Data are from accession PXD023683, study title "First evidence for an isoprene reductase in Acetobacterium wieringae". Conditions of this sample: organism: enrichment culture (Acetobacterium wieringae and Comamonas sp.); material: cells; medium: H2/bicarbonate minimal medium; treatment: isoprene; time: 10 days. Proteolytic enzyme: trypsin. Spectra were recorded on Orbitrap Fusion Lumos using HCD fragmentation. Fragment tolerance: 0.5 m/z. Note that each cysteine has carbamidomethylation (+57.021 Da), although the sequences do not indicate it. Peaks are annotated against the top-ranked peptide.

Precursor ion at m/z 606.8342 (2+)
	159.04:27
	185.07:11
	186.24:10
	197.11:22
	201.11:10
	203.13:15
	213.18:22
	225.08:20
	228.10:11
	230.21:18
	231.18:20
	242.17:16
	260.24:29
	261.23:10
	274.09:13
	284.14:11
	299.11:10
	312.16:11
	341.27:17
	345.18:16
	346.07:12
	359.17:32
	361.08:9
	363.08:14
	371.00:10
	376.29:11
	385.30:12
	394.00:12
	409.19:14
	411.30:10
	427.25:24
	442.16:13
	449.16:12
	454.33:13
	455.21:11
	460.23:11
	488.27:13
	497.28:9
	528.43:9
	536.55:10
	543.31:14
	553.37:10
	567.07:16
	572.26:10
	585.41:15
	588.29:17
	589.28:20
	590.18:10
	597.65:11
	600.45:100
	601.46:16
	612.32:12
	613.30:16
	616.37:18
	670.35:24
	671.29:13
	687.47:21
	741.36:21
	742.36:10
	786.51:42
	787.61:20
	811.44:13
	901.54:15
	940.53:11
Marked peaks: 260.24 y2, 359.17 y3, 600.45 y6, 786.51 y7, 394.00 y7++, 901.54 y8, 225.08 b2, 312.16 b3, 427.25 b4, 613.30 b5, 670.35 b6, 741.36 b7, 242.17 y2-H2O, 341.27 y3-H2O, 454.33 y4-H2O, 409.19 b4-H2O, 197.11 a2, 284.14 a3, 159.04 imm W, 601.46 y6 isotope, 671.29 b6 isotope, 742.36 b7 isotope, 787.61 y7 isotope
Candidate sequences:
* (-17.03)-QLSDWGAIVIK (99%)
Mods: cyclisation to pyroglutamate on the N-terminus
Calculated mass: 1211.6550 Da
Precursor error: -1.0 ppm
Intensity explained: 50%
Cleavages seen: 8 of 10
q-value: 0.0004
Precursor neutral mass: 1211.654 Da
Residues whose order the peaks leave open: Q1-L2, I10-K11